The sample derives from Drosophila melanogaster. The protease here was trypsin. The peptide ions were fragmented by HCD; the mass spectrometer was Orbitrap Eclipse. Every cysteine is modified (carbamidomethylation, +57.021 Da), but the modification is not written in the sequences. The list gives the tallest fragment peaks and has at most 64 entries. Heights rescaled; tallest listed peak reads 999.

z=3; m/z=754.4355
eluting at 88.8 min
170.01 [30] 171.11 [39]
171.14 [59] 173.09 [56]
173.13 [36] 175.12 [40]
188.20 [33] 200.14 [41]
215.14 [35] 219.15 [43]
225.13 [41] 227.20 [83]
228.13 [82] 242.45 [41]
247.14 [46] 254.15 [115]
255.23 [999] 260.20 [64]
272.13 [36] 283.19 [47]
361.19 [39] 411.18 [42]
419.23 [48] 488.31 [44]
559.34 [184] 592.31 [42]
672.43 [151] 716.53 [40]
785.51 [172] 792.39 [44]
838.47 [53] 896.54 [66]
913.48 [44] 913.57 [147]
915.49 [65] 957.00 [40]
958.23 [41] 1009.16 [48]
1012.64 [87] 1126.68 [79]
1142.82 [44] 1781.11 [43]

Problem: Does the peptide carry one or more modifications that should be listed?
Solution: None.

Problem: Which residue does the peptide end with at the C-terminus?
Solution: Lysine, K.

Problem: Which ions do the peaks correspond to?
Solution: y2 260.20 | y4 488.31 | y5 559.34 | y6 672.43 | y7 785.51 | y8 913.57 | y9 1012.64 | y10 1126.68 | b2 173.09 | b4 419.23 | y8-NH3 896.54 | b3-H2O 254.15 | int(FVN) 361.19

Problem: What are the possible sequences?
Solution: {"ATVFVNYINLNVQLLALDLK": "high, 99%"}

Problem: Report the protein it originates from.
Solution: Nucleolar pre-ribosomal-associated protein 1 (Dmel\CG12499, Q9VD07), residues 1339 to 1358.

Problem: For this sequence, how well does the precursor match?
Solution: Theory gives m/z 754.4350; the error is then +0.7 ppm.

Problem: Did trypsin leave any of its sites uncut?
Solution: No, none.

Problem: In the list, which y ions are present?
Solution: y2, y4, y5, y6, y7, y8, y9 and y10.